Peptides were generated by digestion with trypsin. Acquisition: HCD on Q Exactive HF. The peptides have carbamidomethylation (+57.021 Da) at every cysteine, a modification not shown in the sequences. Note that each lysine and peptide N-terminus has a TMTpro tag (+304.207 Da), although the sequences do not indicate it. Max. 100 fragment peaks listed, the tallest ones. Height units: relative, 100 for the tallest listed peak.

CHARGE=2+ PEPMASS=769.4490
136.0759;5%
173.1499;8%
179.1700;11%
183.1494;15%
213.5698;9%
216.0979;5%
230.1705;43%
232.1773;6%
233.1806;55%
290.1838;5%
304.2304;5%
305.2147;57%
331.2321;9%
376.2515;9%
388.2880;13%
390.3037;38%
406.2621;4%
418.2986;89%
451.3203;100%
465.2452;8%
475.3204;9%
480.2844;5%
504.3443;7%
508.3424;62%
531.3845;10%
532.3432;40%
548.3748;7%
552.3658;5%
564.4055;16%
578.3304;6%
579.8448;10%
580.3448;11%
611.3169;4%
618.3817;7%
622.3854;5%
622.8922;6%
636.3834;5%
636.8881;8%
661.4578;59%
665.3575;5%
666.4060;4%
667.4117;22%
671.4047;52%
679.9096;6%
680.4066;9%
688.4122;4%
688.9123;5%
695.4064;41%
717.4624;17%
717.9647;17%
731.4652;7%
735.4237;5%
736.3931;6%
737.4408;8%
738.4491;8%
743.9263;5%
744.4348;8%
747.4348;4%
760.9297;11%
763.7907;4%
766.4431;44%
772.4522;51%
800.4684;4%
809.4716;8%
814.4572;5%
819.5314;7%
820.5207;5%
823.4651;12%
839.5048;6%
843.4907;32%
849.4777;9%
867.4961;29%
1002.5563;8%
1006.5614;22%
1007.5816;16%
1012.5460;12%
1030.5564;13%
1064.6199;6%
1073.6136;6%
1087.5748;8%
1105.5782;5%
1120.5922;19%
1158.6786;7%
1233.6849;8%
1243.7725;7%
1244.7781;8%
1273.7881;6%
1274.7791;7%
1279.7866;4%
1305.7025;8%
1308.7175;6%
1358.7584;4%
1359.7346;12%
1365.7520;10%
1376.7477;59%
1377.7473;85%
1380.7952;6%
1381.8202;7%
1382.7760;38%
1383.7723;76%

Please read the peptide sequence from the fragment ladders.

Precursor m/z = 769.4490, charge = 2+, neutral mass = 1536.883 Da.

y ladder as read from the C-terminus, with water plus a proton (19.018) as the base:
y1 451.3203: +432.3025 = K(+304.21)
y2 508.3424: +57.0221 = G
y3 671.4047: +163.0623 = Y
y4 772.4522: +101.0475 = T
y5 843.4907: +71.0385 = A
y6 1006.5614: +163.0707 = Y
y7 1120.5922: +114.0308 = N
From the last y ion to the whole peptide (MH+): 417.30 = L/I with the terminal +304.21

Reading the b ions from the N-terminus, with a proton (1.007) as the start:
b1 418.2986: +417.2913 = L/I with the terminal +304.21
b2 532.3432: +114.0446 = N
b3 695.4064: +163.0632 = Y
b4 766.4431: +71.0367 = A
b5 867.4961: +101.0530 = T
b6 1030.5564: +163.0603 = Y
b7 1087.5748: +57.0184 = G
Subtract the last b ion from the whole peptide (MH+, less water): 432.31 = K(+304.21)

This spectrum was matched to LNYATYGK, which has a computed mass of 1536.880 Da. Caveat: nothing in these steps tells L from I.

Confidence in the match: almost certain
Annotation:
136.0759: immonium Y
305.2147: tag ion
390.3037: a1
418.2986: b1
451.3203: y1
504.3443: a2
508.3424: y2
532.3432: b2
667.4117: a3
671.4047: y3
695.4064: b3
738.4491: a4
760.9297: parent-NH3++
766.4431: b4
772.4522: y4
843.4907: y5
849.4777: b5-H2O
867.4961: b5
1002.5563: a6
1006.5614: y6
1012.5460: b6-H2O
1030.5564: b6
1087.5748: b7
1120.5922: y7